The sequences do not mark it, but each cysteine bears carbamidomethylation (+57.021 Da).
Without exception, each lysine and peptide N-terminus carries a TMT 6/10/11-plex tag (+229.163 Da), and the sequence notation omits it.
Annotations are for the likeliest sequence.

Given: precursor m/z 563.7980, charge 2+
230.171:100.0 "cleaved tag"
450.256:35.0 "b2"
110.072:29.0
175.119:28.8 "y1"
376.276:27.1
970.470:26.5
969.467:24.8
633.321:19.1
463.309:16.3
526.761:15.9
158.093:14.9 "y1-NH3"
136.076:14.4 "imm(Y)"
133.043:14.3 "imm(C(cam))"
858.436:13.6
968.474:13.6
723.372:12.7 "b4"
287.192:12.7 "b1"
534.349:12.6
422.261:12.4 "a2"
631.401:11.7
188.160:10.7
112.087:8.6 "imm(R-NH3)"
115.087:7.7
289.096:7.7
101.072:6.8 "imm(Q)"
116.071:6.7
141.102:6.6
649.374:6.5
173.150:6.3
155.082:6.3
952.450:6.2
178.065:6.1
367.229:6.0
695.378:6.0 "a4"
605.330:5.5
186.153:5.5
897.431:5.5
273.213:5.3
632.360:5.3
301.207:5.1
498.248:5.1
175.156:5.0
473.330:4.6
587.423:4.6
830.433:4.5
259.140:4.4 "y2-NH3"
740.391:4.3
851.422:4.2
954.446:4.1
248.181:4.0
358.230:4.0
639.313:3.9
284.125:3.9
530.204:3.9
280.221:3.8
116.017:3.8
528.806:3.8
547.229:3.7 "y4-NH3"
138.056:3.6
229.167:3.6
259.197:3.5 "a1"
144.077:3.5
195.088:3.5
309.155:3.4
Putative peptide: GYICQTR 0.98
Precursor mass error: +1.0 ppm | Intensity explained: 41% | Bonds covered: 4 of 6 | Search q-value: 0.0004 | Taxon: Homo sapiens | Neutral mass: 1125.581 Da | Residues whose order the peaks leave open: I3-C4, Q5-T6

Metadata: The specimen is from Homo sapiens. Experimental condition: run type: fraction series; material: synovial tissue; mixed groups: rheumatoid arthritis pools and osteoarthritis pools; extract: high pH reversed-phase peptide fraction. Protein digestion was performed with trypsin. Note that the data were acquired on Q Exactive with HCD fragmentation.